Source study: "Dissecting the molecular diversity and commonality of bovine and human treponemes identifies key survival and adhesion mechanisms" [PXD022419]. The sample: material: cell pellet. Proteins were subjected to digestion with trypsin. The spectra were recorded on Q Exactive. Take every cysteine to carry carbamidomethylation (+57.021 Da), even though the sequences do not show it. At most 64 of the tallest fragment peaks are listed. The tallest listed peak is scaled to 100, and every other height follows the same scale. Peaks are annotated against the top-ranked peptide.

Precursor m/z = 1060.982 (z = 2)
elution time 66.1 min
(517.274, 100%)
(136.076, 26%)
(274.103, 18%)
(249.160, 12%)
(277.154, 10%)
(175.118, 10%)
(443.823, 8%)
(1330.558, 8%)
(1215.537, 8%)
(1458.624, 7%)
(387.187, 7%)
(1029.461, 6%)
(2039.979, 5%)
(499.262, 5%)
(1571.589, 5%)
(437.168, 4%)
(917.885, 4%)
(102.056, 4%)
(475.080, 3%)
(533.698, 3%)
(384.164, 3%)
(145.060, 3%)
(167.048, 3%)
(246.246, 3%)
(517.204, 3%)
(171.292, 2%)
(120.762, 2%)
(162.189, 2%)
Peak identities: [(175.118, "y1 +R"), (517.274, "y5"), (1029.461, "y9"), (1215.537, "y10 +W"), (1330.558, "y11 +D"), (1458.624, "y12 +Q"), (277.154, "b2 +IY"), (499.262, "y5-H2O"), (249.160, "a2"), (145.060, "SG internal"), (274.103, "SGE internal"), (387.187, "SGEI internal"), (437.168, "YSGE internal"), (517.204, "QDWS internal"), (102.056, "immonium E"), (136.076, "immonium Y")]
Matches:
- IYSGEIQDWSYFDPSSAR, probability 90%
Modifications: none
Molecular formula: C96H133N23O32
Calculated monoisotopic mass: 2119.9487 Da
Explained intensity: 84%
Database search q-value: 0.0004
Stretches of unproven order: I1-Y2, S3-I6, S10-D13, P14-A17